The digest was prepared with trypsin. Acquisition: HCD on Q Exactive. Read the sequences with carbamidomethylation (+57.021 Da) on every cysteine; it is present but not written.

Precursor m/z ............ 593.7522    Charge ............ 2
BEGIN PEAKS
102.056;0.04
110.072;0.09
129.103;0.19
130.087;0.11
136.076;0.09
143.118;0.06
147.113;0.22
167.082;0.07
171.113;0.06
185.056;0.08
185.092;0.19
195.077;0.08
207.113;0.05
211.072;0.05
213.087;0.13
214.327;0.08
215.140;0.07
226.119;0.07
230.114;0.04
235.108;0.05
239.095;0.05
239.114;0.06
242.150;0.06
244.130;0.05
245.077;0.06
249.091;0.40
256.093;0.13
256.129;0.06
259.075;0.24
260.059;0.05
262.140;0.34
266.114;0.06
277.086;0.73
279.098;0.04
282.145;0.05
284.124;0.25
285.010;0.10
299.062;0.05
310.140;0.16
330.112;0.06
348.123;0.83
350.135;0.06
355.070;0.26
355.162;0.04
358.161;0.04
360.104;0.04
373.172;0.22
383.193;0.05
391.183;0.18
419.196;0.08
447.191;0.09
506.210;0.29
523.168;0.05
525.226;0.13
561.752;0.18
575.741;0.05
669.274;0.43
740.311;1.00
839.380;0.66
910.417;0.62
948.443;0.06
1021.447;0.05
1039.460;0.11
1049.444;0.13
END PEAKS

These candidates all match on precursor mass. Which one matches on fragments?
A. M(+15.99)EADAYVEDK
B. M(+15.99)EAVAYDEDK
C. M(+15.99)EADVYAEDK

B, which is M(+15.99)EAVAYDEDK. Matches (b and y ions) = 8 for A, 12 for B and 8 for C.

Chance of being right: 99%
Ion assignments:
* 147.11 = y1
* 262.14 = y2
* 391.18 = y3
* 506.21 = y4
* 669.27 = y5
* 740.31 = y6
* 839.38 = y7
* 910.42 = y8
* 1039.46 = y9
* 277.09 = b2
* 348.12 = b3
* 447.19 = b4
* 129.10 = y1-H2O
* 130.09 = y1-NH3
* 244.13 = y2-H2O
* 373.17 = y3-H2O
* 1021.45 = y9-H2O
* 213.09 = b2-CH4SO
* 259.08 = b2-H2O
* 284.12 = b3-CH4SO
* 330.11 = b3-H2O
* 383.19 = b4-CH4SO
* 249.09 = a2
* 419.20 = a4
* 561.75 = parent-CH4SO^2
* 143.12 = AV-CO internal
* 171.11 = AV internal
* 207.11 = AY-CO internal
* 235.11 = AY internal
* 242.15 = AVA internal
* 245.08 = DE internal
* 279.10 = YD internal
* 350.14 = AYD internal
* 360.10 = DED internal
* 523.17 = YDED internal
* 102.06 = immonium E
* 136.08 = immonium Y